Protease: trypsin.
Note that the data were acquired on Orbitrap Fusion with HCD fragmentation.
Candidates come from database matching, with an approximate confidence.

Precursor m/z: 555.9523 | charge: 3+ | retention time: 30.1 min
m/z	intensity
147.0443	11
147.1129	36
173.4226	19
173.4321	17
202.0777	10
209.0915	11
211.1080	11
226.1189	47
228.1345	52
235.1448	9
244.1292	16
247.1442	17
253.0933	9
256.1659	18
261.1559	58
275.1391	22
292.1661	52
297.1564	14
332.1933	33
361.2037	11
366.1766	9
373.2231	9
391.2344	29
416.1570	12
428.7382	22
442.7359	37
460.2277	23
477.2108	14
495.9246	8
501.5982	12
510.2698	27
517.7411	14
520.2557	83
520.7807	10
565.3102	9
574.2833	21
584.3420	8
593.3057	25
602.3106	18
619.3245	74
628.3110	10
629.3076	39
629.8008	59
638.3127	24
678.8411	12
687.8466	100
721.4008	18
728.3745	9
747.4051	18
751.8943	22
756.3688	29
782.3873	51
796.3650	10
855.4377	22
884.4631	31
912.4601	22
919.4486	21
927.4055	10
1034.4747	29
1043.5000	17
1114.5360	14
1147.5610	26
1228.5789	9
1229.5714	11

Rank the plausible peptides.
YKVQIDHYVGMANK (99%)

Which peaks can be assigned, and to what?
147.11: y1+
228.13: internal-VQ
244.13: y2-NH3+
253.09: internal-DH
261.16: y2+
275.14: b2-NH3+
292.17: b2+
332.19: y3+
366.18: internal-IDH
373.22: b3-H2O+
391.23: b3+
416.16: internal-DHY
442.74: b7++
460.23: y8++
501.60: y13+++
517.74: y9++
520.26: y5+
574.28: y10++
593.31: b10-H2O++
602.31: b10++
619.32: y6+
629.31: y11-H2O++
629.80: y11-NH3++
638.31: y11++
678.84: y12-H2O++
687.85: y12++
747.41: b6+
751.89: y13++
782.39: y7+
884.46: b7+
919.45: y8+
1034.47: y9+
1147.56: y10+